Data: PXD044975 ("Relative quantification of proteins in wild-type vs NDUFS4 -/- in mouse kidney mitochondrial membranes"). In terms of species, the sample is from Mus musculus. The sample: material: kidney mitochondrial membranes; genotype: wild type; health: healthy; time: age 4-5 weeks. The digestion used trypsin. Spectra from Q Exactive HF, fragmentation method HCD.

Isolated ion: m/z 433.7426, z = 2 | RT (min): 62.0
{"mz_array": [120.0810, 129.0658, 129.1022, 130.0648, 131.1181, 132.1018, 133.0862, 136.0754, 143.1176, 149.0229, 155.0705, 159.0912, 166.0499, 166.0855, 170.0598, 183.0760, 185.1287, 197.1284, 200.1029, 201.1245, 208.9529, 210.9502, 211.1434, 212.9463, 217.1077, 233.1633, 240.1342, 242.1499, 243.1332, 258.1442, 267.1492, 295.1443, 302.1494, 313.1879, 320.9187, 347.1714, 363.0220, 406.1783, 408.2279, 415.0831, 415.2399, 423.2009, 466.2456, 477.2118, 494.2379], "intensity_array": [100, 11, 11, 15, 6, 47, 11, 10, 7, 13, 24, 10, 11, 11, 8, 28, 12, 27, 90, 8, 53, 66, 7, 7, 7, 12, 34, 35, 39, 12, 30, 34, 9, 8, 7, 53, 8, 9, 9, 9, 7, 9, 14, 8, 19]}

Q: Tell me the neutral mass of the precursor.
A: 865.471 Da, calculated as (m/z − 1.00728) × 2.

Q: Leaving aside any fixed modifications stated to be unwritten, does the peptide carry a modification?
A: No modifications to list.

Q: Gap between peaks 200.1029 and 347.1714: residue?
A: The residue mass of phenylalanine (F) is 147.0684, which matches the gap of 147.0685.

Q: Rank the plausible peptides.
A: AQFFLQL
Chance of being right: 90%
Other candidates: -

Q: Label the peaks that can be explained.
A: 120.08 (imm F); 132.10 (y1); 183.08 (b2-NH3); 200.10 (b2); 242.15 (y2-H2O); 243.13 (y2-NH3); 347.17 (b3); 408.23 (internal FFL); 423.20 (internal QFF); 466.25 (a4); 477.21 (b4-NH3); 494.24 (b4)